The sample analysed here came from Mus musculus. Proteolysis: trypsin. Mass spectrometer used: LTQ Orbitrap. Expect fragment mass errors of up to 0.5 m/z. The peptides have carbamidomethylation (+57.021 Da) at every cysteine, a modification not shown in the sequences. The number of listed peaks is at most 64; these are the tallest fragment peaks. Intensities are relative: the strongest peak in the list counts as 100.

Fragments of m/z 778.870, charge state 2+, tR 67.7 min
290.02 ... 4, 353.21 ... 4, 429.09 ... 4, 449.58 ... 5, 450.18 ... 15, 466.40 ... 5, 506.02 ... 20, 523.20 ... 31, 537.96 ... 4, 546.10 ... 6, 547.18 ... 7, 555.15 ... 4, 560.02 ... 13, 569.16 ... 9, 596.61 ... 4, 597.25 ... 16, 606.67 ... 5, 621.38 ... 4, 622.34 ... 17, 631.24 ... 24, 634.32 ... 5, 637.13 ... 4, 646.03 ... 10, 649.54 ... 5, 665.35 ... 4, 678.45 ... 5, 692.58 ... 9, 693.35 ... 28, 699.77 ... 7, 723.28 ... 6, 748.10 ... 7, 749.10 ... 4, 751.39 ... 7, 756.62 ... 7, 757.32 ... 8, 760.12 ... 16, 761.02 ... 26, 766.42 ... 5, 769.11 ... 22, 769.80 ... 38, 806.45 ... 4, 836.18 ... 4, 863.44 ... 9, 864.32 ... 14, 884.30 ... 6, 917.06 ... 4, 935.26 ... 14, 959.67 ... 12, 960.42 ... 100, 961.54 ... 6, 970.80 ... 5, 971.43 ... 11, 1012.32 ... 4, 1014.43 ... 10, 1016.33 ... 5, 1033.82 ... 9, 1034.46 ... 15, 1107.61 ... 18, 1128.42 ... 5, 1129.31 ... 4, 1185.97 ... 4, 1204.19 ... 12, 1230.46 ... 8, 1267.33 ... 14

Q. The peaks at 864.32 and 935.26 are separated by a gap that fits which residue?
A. The peaks are 70.94 apart, matching alanine (A) with residue mass 71.04.

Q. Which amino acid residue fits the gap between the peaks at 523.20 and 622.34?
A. The difference is 99.14, which corresponds to valine (V), residue mass 99.07.

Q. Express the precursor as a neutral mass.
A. 1555.725 Da. Working: subtract the proton mass 1.00728 from the m/z, then multiply by 2.

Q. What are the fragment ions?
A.
m/z 353.21: y3
m/z 466.40: y4
m/z 523.20: y5
m/z 622.34: y6
m/z 693.35: y7
m/z 806.45: y8
m/z 863.44: y9
m/z 960.42: y10
m/z 1107.61: y11
m/z 634.32: y12^2
m/z 290.02: b2
m/z 450.18: b3
m/z 597.25: b4
m/z 751.39: b6
m/z 864.32: b7
m/z 935.26: b8
m/z 1034.46: b9
m/z 1016.33: b9-H2O
m/z 569.16: a4
m/z 723.28: a6
m/z 769.80: p-H2O^2
m/z 961.54: y10 iso1

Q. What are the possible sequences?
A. CECFPGLAVGLDGR(+6.02) (0.99)

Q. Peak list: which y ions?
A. y3, y4, y5, y6, y7, y8, y9, y10, y11 and y12.